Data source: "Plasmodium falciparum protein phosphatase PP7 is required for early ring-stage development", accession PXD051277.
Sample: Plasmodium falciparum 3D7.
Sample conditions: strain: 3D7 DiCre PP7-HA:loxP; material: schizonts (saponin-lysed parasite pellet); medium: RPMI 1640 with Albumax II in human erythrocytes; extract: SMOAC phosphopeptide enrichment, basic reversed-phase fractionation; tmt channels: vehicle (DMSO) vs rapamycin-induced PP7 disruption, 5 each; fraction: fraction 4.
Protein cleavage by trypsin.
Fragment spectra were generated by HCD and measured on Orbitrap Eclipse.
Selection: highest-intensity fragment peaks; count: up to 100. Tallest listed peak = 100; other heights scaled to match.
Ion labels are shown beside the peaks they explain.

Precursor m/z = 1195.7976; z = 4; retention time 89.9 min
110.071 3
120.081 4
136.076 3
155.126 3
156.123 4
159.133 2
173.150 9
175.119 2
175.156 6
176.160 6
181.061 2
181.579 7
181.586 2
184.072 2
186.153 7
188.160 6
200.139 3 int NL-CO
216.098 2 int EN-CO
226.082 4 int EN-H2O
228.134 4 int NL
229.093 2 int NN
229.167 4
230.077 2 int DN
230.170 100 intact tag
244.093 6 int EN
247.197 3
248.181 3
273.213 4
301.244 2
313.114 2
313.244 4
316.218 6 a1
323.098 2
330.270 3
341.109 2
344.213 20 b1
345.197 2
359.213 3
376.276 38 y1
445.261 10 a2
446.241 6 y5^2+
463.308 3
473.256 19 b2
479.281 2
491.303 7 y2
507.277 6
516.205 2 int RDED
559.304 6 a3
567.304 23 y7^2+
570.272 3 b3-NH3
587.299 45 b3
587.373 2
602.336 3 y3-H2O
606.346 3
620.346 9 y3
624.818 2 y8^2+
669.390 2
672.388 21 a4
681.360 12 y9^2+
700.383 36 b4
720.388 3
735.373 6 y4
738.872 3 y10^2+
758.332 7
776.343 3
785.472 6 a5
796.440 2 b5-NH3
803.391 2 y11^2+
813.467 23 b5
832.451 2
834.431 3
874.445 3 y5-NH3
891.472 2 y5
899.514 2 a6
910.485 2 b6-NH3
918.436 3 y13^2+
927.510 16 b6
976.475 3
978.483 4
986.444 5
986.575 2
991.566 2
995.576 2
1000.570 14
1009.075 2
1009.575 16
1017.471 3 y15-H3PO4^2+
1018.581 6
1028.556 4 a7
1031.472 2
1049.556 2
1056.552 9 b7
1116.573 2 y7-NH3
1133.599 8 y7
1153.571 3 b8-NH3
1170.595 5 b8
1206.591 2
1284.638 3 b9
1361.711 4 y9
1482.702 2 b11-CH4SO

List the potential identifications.
(tmt)-NENLLNENNM(ox)DNINM(ox)QEK(tmt)S(ph)ETEEDLDLERDEDK(tmt)
Reliability: 0.90
Also possible: (tmt)-NENLLNENNM(ox)DNINM(ox)QEK(tmt)SET(ph)EEDLDLERDEDK(tmt) - 0.10
The peaks do not settle the modification site.

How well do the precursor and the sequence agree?
m/z calculated: 1195.7978. Resulting error: -0.2 ppm.